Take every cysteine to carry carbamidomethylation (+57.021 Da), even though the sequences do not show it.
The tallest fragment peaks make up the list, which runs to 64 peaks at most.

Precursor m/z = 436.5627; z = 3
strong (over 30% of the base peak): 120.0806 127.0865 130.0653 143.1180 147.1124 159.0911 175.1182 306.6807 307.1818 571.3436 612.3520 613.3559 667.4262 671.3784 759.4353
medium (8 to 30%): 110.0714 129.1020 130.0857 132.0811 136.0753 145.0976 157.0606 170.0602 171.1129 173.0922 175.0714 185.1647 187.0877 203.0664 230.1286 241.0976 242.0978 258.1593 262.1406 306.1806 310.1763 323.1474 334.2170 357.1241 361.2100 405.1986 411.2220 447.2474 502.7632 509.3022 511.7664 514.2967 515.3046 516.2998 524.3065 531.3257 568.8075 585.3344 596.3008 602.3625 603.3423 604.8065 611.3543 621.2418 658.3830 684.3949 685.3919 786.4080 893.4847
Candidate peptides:
1) VWEAHNPLVDK [99%]
Precursor error: -0.5 ppm; Share of listed intensity explained: 25%; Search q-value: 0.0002; Protein: Metastasis-associated protein MTA1 (Mta1, Q8K4B0); Residues: 198-208; Observed mass: 1306.666 Da; Order taken from the database: A4-H5, P7-L8
Identified fragments: 110.0714 = imm H, 129.1020 = y1-H2O, 130.0857 = y1-NH3, 147.1124 = y1, 159.0911 = imm W, 258.1593 = a2, 262.1406 = y2, 323.1474 = internal AHN, 361.2100 = y3, 447.2474 = y8^2+, 502.7632 = y9-H2O^2+, 511.7664 = y9^2+, 571.3436 = y5, 596.3008 = y10-NH3^2+, 604.8065 = y10^2+, 685.3919 = y6, 893.4847 = y8

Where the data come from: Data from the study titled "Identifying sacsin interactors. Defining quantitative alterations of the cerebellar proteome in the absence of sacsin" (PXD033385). Species listed for the study: Homo sapiens and Mus musculus. Experimental condition: strain: C57BL/6; material: cerebellum; genotype: wild type; extract: whole tissue lysate (8 M urea); method: Orbitrap Exploris 480. Proteins were proteolysed with trypsin. These are HCD spectra.